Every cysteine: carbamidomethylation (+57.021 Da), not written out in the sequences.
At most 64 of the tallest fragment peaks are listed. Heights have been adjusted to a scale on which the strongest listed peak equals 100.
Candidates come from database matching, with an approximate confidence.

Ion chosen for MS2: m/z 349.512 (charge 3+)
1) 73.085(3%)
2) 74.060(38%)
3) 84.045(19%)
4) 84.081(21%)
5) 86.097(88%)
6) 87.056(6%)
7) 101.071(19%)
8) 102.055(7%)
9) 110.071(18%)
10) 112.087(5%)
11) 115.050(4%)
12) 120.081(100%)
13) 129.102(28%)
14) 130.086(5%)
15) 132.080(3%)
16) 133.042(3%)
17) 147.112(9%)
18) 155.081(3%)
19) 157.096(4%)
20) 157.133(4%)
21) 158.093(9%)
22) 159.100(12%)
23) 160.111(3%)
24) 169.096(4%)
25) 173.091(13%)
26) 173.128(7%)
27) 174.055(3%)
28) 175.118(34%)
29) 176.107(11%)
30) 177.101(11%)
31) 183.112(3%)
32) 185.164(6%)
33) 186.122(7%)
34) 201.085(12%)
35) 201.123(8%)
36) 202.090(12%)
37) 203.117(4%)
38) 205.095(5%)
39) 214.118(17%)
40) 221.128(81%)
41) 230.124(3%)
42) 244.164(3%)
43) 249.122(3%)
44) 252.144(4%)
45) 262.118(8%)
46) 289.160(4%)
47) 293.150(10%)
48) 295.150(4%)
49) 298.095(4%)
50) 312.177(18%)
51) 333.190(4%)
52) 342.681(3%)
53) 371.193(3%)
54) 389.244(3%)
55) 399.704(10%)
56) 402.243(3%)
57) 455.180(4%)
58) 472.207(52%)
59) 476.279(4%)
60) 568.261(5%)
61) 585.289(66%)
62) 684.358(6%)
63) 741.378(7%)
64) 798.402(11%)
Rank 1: TFGGVLCHR (more likely than not, 75%); else TFGGVICHR (less likely, 20%)
These differ only by I and L, which have the same mass.
Annotation, taking the likeliest candidate: 120.081 is imm F | 86.097 is imm L/I | 221.128 is a2 | 585.289 is y4 | 472.207 is y3 | 74.060 is a1 | 175.118 is y1 | 129.102 is int(GV-CO) | 110.071 is imm H | 312.177 is y2 | 214.118 is int(GGV) | 177.101 is int(FG-CO) | 798.402 is y7 | 293.150 is y4 2+ | 399.704 is y7 2+ | 158.093 is y1-NH3 | 262.118 is int(FGG) | 741.378 is y6 | 87.056 is int(GG-CO) | 684.358 is y5 | 205.095 is int(FG) | 568.261 is y4-NH3 | 112.087 is imm R-NH3 | 298.095 is int(CH) | 295.150 is y2-NH3 | 455.180 is y3-NH3 | 115.050 is int(GG) | 157.096 is int(GV) | 342.681 is y5 2+ | 371.193 is y6 2+ | 249.122 is b2 | 133.042 is imm C(cam)

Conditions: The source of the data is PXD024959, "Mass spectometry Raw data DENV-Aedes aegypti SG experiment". The study covers Aedes aegypti and Dengue virus. The peptides result from digestion with trypsin.